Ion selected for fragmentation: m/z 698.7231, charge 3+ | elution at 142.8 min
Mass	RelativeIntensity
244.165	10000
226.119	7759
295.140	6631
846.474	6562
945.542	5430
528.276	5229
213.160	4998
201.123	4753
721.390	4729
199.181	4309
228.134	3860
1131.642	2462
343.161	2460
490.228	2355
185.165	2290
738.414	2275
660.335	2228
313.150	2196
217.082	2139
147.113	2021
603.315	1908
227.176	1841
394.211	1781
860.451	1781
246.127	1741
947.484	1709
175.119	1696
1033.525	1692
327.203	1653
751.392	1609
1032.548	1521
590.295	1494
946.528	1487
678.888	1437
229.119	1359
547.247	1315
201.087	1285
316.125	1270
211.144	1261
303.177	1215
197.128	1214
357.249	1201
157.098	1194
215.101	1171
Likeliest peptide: LVNNSPLPQSVVFDVQIPK
Match confidence: almost certain
Mods: none
Formula: C96H156N24O28
Mass error: -2.2 ppm
Matched intensity: 67%
Protein match: Inter-alpha-trypsin inhibitor heavy chain H2 (Itih2, Q61703)
Order not fixed by the main ion series: L1-V2, N4-S5, P6-L7, P8-Q9, S10-V11, F13-Q16
Identified fragments: 244.165: y2, 226.119: internal PQ, 295.140: internal PQS-H2O, 846.474: y7, 945.542: y8, 528.276: b5, 213.160: b2, 721.390: b7-NH3, 228.134: internal VQ, 1131.642: y10, 343.161: internal DVQ, 490.228: internal FDVQ, 185.165: a2, 738.414: b7, 313.150: internal PQS, 147.113: y1, 1033.525: b10-NH3, 327.203: b3, 1032.548: b10-H2O, 316.125: internal NNS, 211.144: internal PL, 357.249: y3, 215.101: internal DV

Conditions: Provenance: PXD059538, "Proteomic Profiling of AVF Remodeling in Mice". Organism: Mus musculus. Protease used: trypsin. Instrument | Q Exactive HF.